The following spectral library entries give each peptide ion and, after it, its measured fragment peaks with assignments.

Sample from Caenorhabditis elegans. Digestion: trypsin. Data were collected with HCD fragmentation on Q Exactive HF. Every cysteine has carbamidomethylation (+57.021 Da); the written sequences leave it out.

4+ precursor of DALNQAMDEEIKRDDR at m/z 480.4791
```text
mz=136.0757 int=207
mz=141.0660 int=111
mz=147.1129 int=93
mz=157.1340 int=122 [int AL-CO]
mz=159.0767 int=641 [a2]
mz=175.0718 int=101
mz=175.1189 int=773 [y1]
mz=183.1139 int=90
mz=185.1294 int=93 [int AL]
mz=187.0710 int=460 [b2]
mz=191.1182 int=580
mz=219.1136 int=439
mz=219.1493 int=290
mz=226.0830 int=118
mz=228.1341 int=198 [int LN]
mz=243.1095 int=119 [int NQ]
mz=290.1469 int=999 [y2]
mz=300.1554 int=97 [b3]
mz=414.1991 int=100 [b4]
mz=453.2942 int=117
mz=454.3016 int=263
mz=466.2519 int=105 [y7++]
mz=482.2330 int=95
mz=495.1804 int=730
mz=496.9035 int=117
mz=529.2416 int=242
mz=530.7732 int=410 [y8++]
mz=551.3224 int=88
mz=579.7801 int=93
mz=588.2861 int=719 [y9++]
mz=594.2510 int=473
mz=644.8066 int=87 [y10-H2O++]
mz=645.3026 int=227
mz=653.8040 int=634 [y10++]
mz=689.3270 int=346 [y11++]
mz=714.3845 int=110
mz=741.3160 int=872
mz=786.4208 int=98
mz=812.3575 int=407
mz=886.4328 int=119
```
ID confidence: near certain, 99%

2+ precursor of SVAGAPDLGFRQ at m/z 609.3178
```text
mz=84.0810 int=36
mz=86.0965 int=216 [immonium L/I]
mz=87.0556 int=33
mz=110.0713 int=49
mz=114.0917 int=31
mz=129.0659 int=132 [y1-H2O]
mz=129.1022 int=77
mz=136.0762 int=33
mz=141.1025 int=31
mz=155.0816 int=49
mz=159.1129 int=999 [a2]
mz=185.1284 int=89
mz=187.1078 int=554 [b2]
mz=200.1036 int=40 [int AGA]
mz=213.0871 int=106 [int PD]
mz=213.1229 int=91
mz=239.0943 int=41
mz=240.1348 int=40 [b3-H2O]
mz=244.1282 int=35
mz=258.1070 int=34
mz=258.1453 int=48 [b3]
mz=269.1245 int=152
mz=287.1365 int=36
mz=297.1564 int=152 [b4-H2O]
mz=315.1660 int=127 [b4]
mz=340.1966 int=92
mz=341.1805 int=39
mz=355.0703 int=139
mz=358.2103 int=85 [a5]
mz=368.1930 int=95 [y6++]
mz=386.2043 int=30 [b5]
mz=416.7192 int=382 [y7++]
mz=507.2672 int=140 [y4]
mz=620.3502 int=436 [y5]
mz=735.3784 int=81 [y6]
mz=832.4313 int=946 [y7]
mz=903.4625 int=93 [y8]
mz=955.5031 int=29
mz=960.4889 int=249 [y9]
mz=1031.5300 int=364 [y10]
```
ID confidence: near certain, 99%